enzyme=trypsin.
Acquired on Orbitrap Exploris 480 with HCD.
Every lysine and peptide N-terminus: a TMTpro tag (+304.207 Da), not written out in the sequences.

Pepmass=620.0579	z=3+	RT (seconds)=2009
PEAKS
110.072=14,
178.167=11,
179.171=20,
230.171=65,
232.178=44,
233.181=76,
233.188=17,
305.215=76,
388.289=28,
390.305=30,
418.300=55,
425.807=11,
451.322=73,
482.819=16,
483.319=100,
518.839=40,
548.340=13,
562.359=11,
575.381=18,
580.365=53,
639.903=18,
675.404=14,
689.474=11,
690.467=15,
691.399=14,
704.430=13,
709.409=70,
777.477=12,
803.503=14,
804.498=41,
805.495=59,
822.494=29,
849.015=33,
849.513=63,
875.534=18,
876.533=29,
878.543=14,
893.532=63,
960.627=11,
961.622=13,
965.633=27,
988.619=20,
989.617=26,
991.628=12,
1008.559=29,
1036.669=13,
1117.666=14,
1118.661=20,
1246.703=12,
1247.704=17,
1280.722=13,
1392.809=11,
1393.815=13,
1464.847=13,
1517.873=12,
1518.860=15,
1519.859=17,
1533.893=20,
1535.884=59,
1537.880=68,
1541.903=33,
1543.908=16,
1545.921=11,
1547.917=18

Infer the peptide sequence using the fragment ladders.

For the precursor at m/z 620.0579 in charge state 3+, the neutral mass is 1857.152 Da.

y series (read from the C-terminus; start 19.018, water plus a proton):
y1 451.322: +432.304 = K(+304.21)
y2 580.365: +129.043 = E
y3 709.409: +129.044 = E
y4 822.494: +113.085 = L/I
y5 893.532: +71.038 = A
y6 1008.559: +115.027 = D
The last y ion falls 849.60 short of MH+, which corresponds to a gap that could be K(+304.21) + L/I, after taking off the terminal +304.21

In the b series, reading runs from the N-terminus and begins at a proton (1.007):
b1 418.300: +417.293 = L/I with the terminal +304.21
b3 965.633: +547.333 = a gap that could be D + K(+304.21)
b4 1036.669: +71.036 = A

Across the two ladders, b 418.300 to the complement of y 1008.559: 432.31 = K(+304.21)

Calculated mass 1857.139 Da; matched peptide LKDAIEEK. The mass differences alone cannot distinguish L from I.

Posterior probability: 99%
Explained peaks: 305.22 cleaved tag | 390.31 a1 | 418.30 b1 | 425.81 b2++ | 451.32 y1 | 483.32 b3++ | 518.84 b4++ | 562.36 y2-H2O | 575.38 b5++ | 580.37 y2 | 639.90 b6++ | 691.40 y3-H2O | 704.43 b7++ | 709.41 y3 | 822.49 y4 | 893.53 y5 | 965.63 b3 | 1008.56 y6 | 1036.67 b4